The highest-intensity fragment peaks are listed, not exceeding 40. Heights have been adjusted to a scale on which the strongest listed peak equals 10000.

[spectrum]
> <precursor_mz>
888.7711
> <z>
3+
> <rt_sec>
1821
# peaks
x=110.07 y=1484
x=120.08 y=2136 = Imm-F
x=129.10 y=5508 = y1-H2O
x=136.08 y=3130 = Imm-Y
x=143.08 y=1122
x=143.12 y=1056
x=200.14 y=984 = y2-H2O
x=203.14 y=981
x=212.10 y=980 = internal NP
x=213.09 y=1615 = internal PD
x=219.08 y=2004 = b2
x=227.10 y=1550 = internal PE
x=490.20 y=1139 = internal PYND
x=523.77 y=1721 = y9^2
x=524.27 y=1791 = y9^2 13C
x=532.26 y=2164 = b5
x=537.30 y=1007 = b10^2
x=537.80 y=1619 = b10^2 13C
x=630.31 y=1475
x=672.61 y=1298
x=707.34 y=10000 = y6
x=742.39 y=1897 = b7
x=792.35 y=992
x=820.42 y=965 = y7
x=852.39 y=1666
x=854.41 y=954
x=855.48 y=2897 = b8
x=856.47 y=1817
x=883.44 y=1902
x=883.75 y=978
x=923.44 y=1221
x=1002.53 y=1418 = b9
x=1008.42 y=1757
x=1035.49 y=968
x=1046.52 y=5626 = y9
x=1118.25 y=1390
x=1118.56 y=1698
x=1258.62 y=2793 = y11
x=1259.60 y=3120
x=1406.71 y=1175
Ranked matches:
* SMAKNPIIFAM(+15.99)ANPDPEIPYNDAK picked at isotope +1	likely, 65%
* SMAKNPIIFAM(+15.99)AN(+0.98)PDPEIPYNDAK	unlikely, 25%
The 1 Da shift has two readings: isotope or deamidation.
Protein match: Malate dehydrogenase (C3Y92_04735, A0A4P6HIF0)
Protein positions: 274-297

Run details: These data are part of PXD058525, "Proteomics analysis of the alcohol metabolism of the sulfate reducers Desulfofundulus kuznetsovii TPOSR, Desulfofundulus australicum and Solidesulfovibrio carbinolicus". Sample conditions: material: cells; genotype: wild type; treatment: electron donor: methanol; dose: 20 mM; medium: sulfate basal medium with cobalt and vitamin B12; time: mid-exponential phase. Protease: trypsin. Measured on Orbitrap Exploris 480 (HCD).